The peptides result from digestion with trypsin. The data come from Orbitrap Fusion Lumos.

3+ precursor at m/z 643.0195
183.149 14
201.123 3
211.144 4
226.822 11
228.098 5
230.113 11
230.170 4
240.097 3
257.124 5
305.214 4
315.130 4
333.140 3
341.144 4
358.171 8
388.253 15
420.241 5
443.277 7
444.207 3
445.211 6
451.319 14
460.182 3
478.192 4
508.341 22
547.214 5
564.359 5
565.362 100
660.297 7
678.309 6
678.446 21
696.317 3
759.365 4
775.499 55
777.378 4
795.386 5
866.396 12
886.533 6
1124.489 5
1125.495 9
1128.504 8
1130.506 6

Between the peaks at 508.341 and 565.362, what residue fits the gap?
The two peaks differ by 57.021; this matches glycine (G), residue mass 57.021.

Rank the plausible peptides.
STGSYSLVTQQPLGGK[TMTpro]
How sure: secure, 99%

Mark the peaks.
y1 (451.319); y2 (508.341); y3 (565.362); y4 (678.446); y5 (775.499); y5++ (388.253); b4 (333.140); b7 (696.317); b8 (795.386); y6-NH3 (886.533); b3-H2O (228.098); b4-H2O (315.130); b5-H2O (478.192); b7-H2O (678.309); b8-H2O (777.378); int PL-CO (183.149); int SL (201.123); int PL (211.144); int TQ (230.113); int QQ (257.124); int TQQ (358.171); cleaved tag (305.214)